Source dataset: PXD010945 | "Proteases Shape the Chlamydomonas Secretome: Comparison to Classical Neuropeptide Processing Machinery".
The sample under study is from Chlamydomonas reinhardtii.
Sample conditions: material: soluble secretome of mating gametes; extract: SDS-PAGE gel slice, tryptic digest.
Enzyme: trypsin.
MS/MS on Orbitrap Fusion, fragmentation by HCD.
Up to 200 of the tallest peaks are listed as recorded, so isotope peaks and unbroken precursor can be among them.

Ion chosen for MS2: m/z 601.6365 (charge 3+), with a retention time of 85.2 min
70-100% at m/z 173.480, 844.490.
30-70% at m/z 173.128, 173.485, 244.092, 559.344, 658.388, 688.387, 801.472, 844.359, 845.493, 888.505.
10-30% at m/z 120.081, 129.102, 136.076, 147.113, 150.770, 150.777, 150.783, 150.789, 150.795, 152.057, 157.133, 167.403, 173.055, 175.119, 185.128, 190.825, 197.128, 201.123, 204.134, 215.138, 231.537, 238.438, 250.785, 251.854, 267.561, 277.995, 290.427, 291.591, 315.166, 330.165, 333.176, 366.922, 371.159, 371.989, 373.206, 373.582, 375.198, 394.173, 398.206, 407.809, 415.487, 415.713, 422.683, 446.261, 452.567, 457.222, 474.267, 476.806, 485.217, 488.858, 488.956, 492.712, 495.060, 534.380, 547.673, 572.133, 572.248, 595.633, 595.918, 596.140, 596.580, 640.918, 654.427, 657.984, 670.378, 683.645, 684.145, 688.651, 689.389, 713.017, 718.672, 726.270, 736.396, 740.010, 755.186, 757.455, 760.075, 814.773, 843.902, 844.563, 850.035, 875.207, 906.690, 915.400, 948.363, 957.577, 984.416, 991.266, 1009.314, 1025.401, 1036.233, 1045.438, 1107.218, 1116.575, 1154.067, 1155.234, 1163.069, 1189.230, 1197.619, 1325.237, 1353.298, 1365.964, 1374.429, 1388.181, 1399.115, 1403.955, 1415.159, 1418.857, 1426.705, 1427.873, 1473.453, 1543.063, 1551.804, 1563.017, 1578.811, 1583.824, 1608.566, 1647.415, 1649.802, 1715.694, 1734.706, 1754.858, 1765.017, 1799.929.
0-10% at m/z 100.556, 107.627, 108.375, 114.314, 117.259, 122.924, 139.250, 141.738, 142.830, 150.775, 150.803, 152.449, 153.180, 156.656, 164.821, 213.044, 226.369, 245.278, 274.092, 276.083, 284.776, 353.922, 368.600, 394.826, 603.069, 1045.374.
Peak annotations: 147.113 is y1 | 204.134 is y2 | 333.176 is y3 | 446.261 is y4 | 559.344 is y5 | 688.387 is y6 | 801.472 is y7 | 888.505 is y8 | 485.217 is b4 | 572.248 is b5 | 394.173 is b8^2 | 844.359 is b9 | 422.683 is b9^2 | 915.400 is b10 | 129.102 is y1-H2O | 315.166 is y3-H2O | 670.378 is y6-H2O | 1551.804 is y16-NH3 | 984.416 is b11-H2O | 492.712 is b11-H2O^2 | 457.222 is a4 | 595.633 is precursor-H2O^3 | 330.165 is internal-SLE | 689.389 is y6 isotope
Rank 1: M(ox)SHISTGGGASLELLEGK (firm)
Modifications: oxidation on M1
Theoretical neutral mass: 1801.8880 Da
Error: -0.2 ppm
Share of listed intensity explained: 24%
Bonds covered: 12 of 17
Precursor neutral mass: 1801.888 Da